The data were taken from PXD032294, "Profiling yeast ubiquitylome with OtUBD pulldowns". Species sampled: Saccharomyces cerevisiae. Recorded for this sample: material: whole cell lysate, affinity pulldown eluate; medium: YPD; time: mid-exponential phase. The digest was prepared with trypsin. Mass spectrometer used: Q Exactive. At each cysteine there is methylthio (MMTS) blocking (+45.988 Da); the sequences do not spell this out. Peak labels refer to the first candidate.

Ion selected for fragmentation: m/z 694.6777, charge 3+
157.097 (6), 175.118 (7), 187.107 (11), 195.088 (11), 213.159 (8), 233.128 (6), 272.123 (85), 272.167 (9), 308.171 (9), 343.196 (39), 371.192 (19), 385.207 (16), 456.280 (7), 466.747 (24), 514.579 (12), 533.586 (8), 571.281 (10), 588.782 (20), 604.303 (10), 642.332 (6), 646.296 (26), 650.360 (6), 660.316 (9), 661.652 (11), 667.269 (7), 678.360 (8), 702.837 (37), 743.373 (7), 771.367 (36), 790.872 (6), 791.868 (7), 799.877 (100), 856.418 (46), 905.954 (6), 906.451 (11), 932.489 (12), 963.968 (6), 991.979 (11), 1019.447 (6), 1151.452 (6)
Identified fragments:
b2+ 157.10
y1+ 175.12
int GH 195.09
int VL 213.16
b3+ 272.12
y2+ 272.17
int LGH 308.17
a4+ 343.20
b4+ 371.19
int GDVL 385.21
y9++ 466.75
y11++ 588.78
y17+++ 604.30
y6-NH3+ 642.33
y12++ 646.30
a7+ 650.36
y19+++ 661.65
b7+ 678.36
y13++ 702.84
y7-NH3+ 743.37
y14++ 771.37
y15-H2O++ 790.87
y15++ 799.88
y16++ 856.42
y17++ 905.95
y17++ iso1 906.45
y9+ 932.49
y19++ 991.98
Best candidate: VGDVLGHLDEDTATSSGRPR
Reliability: high, 99%
Also possible: none
Modified residues: none
Chemical formula: C85H140N28O33
Monoisotopic mass: 2081.0138 Da
Error: -1.2 ppm
Matched intensity: 86%
Bond coverage: 12 of 19
Protein match: E3 ubiquitin-protein ligase RSP5 (RSP5, P39940)
Neutral mass: 2081.011 Da